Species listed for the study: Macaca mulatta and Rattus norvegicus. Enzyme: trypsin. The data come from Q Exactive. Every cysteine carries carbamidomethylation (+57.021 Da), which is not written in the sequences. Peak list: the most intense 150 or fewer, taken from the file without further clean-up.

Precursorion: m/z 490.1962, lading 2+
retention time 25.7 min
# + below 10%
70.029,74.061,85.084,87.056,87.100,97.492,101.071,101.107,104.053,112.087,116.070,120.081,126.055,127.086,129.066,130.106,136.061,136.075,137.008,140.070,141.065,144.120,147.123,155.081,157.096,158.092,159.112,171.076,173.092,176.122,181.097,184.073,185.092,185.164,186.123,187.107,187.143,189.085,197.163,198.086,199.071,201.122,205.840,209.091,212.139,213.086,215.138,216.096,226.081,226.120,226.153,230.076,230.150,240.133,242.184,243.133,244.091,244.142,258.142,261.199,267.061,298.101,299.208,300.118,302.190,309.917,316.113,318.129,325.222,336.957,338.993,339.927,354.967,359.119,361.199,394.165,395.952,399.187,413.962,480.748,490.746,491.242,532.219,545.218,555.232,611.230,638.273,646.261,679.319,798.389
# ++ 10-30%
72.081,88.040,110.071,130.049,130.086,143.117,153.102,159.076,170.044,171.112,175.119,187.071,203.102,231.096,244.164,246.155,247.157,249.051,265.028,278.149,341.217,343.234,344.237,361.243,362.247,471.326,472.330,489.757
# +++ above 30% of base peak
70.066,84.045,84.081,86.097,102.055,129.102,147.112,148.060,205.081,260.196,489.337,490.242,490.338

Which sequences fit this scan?
TESVDNEGE [99%]

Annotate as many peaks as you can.
y1 +E 148.060
y2 +G 205.081
b2 +TE 231.096
b3 +S 318.129
b5 +VD 532.219
b6 +N 646.261
y1-18 130.049
y2-18 187.071
y3-18 316.113
b2-18 213.086
b3-18 300.118
b4-18 399.187
a1 74.061
a2 203.102
immonium V 72.081
immonium E-18 84.045
immonium N 87.056
immonium D 88.040
immonium E 102.055

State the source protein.
High mobility group nucleosome-binding domain-containing protein 3 (EGK_15101, G7MPS5, Macaca mulatta), residues 86 to 94; number of other genes with the same peptide: 1.